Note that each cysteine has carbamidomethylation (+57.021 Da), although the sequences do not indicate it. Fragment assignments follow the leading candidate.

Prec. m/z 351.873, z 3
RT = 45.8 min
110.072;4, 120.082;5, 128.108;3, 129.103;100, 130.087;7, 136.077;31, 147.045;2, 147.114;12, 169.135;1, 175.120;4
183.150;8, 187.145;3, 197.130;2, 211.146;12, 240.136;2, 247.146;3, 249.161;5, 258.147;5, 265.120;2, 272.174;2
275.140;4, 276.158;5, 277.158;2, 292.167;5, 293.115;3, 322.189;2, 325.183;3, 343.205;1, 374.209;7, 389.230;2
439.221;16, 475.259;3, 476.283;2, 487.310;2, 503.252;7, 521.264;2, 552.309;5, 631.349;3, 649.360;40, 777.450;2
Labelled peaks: 147.114 [y1], 276.158 [y2], 439.221 [y3], 552.309 [y4], 649.360 [y5], 325.183 [y5^2], 777.450 [y6], 389.230 [y6^2], 277.158 [b2], 129.103 [y1-H2O], 130.087 [y1-NH3], 258.147 [y2-H2O], 631.349 [y5-H2O], 249.161 [a2], 183.150 [PL-CO internal], 211.146 [PL internal], 265.120 [YE-CO internal], 292.167 [YK internal], 293.115 [YE internal], 374.209 [PLY internal], 503.252 [PLYE internal], 136.077 [imm Y]
Peptide matches: {"LYKPLYEK": "99%"}
Mods: none; Molecular formula: C52H80N10O13; Theoretical neutral mass: 1052.5906 Da; Matched intensity: 86%; Organism: Bombyx mori; Precursor neutral mass: 1052.597 Da

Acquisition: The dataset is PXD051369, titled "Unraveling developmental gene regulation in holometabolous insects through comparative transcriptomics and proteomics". Organism of origin: Bombyx mori. Sample conditions: material: whole animal; time: egg, freshly laid (white); stage: egg. The proteins were cleaved with trypsin. Acquisition details: instrument Orbitrap Exploris 480, fragmentation HCD.